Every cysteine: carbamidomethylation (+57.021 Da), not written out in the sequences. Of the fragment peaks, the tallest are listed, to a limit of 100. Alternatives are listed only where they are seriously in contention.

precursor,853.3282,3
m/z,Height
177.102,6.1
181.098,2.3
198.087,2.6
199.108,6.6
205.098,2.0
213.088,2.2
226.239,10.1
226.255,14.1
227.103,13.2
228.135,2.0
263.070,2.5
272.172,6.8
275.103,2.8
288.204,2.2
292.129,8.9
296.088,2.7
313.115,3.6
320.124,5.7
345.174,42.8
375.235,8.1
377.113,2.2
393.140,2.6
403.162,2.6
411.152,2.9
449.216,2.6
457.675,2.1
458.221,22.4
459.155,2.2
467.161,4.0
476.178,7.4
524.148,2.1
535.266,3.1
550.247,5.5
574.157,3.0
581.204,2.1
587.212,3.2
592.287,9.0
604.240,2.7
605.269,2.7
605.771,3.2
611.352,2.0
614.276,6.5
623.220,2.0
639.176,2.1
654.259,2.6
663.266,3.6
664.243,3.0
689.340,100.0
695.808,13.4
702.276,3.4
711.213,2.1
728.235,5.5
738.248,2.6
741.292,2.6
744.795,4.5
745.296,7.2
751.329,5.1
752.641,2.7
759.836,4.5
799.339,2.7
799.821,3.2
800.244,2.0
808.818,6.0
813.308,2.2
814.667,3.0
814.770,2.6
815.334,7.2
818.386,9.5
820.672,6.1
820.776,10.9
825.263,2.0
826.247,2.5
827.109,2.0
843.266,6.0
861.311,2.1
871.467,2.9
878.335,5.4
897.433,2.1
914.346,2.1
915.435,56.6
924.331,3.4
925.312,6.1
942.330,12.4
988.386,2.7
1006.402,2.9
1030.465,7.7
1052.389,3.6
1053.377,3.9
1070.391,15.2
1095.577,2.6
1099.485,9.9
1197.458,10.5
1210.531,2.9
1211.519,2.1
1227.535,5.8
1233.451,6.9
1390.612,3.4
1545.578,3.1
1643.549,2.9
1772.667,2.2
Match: GFDM(ox)NM(ox)DVQYQS(ph)DPEPGCSIR (confidence 0.99)
Modified residues: oxidation on M4, oxidation on M6 and phosphorylation on S12; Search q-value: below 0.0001; Order not shown by the fragments: G1-F2, I20-R21
Matched peaks:
a2: 177.102
int PE-CO: 199.108
b2: 205.098
int DP: 213.088
int PE: 227.103
int VQ: 228.135
int DM(ox): 263.070
y2: 288.204
a3: 292.129
b3: 320.124
y6²⁺: 345.174
y3: 375.235
int DM(ox)N: 377.113
b4-CH4SO: 403.162
y8-H2O²⁺: 449.216
y8²⁺: 458.221
b4: 467.161
int NM(ox)DV: 476.178
int DM(ox)NM(ox): 524.148
y4: 535.266
y10-H3PO4²⁺: 550.247
int YQS(ph)D: 574.157
b5: 581.204
y5: 592.287
y11-H3PO4²⁺: 614.276
y11-H2O²⁺: 654.259
y11²⁺: 663.266
b6-CH4SO: 664.243
y6: 689.340
y12-H3PO4²⁺: 695.808
b6-NH3: 711.213
b6: 728.235
y12²⁺: 744.795
y12²⁺ iso1: 745.296
y13-H3PO4²⁺: 759.836
y13-H2O²⁺: 799.821
y13²⁺: 808.818
y7: 818.386
precursor-H3PO4³⁺: 820.672
b7-H2O: 825.263
b7-NH3: 826.247
b7: 843.266
b8-CH4SO: 878.335
y8-H2O: 897.433
y8: 915.435
b8-H2O: 924.331
b8-NH3: 925.312
b8: 942.330
y9: 1030.465
b9-H2O: 1052.389
b9-NH3: 1053.377
b9: 1070.391
y10-H3PO4: 1099.485
y10: 1197.458
y11-H3PO4: 1227.535
b10: 1233.451
y12-H3PO4: 1390.612
b13-H3PO4: 1545.578
b13: 1643.549

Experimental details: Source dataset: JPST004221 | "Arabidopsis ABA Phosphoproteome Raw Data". The sample was sourced from Arabidopsis thaliana. Sample conditions: strain: Col-0; genotype: wild type; material: root; treatment: abscisic acid (ABA); dose: 50 µM; time: 0 min; extract: phosphopeptide enrichment (HAMMOC). The digesting enzyme was trypsin. The peptide ions were fragmented by HCD; the mass spectrometer was Q Exactive.